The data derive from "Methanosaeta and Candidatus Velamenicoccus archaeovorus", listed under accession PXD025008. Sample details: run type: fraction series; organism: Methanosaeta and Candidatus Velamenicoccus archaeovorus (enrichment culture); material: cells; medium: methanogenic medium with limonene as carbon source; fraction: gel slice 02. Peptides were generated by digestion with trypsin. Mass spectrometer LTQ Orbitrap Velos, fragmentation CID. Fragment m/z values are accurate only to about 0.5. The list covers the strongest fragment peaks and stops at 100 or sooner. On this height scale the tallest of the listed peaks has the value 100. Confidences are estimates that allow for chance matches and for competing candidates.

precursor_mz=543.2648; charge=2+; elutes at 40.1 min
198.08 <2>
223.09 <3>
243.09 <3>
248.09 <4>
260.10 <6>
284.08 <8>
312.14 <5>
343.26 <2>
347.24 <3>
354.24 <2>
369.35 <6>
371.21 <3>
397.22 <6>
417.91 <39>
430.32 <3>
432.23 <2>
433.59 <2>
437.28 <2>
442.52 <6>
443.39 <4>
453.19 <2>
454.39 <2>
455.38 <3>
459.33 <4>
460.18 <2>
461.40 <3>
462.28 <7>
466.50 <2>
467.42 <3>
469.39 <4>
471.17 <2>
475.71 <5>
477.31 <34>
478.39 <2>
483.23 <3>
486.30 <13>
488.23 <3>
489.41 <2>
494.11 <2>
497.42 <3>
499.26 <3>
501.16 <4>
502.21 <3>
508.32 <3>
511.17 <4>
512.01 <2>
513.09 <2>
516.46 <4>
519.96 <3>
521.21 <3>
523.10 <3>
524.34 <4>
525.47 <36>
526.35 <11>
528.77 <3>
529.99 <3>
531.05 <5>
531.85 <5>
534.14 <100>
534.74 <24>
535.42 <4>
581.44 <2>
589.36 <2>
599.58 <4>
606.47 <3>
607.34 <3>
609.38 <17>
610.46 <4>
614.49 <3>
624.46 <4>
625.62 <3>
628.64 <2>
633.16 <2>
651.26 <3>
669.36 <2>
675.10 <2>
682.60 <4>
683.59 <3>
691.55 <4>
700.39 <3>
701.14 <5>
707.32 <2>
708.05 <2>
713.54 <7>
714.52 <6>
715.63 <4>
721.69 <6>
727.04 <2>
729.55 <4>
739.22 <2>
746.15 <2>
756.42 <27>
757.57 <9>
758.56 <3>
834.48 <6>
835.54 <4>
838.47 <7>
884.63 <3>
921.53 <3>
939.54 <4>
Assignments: [(312.14, "b4-H2O"), (347.24, "y3"), (462.28, "y4"), (477.31, "b5"), (478.39, "b5 13C"), (486.30, "y8++"), (534.14, "parent-H2O++"), (607.34, "b6-NH3"), (609.38, "y5"), (610.46, "y5 13C"), (756.42, "y6"), (757.57, "y6 13C"), (838.47, "b8"), (939.54, "b9")]
ID: GGSQFFDVTK
Estimated probability: 99%
Modified residues: none | Chemical formula: C49H72N12O16 | Bonds covered: 7 of 9 | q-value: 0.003 | Observed mass: 1084.515 Da | Order not shown by the fragments: S3-Q4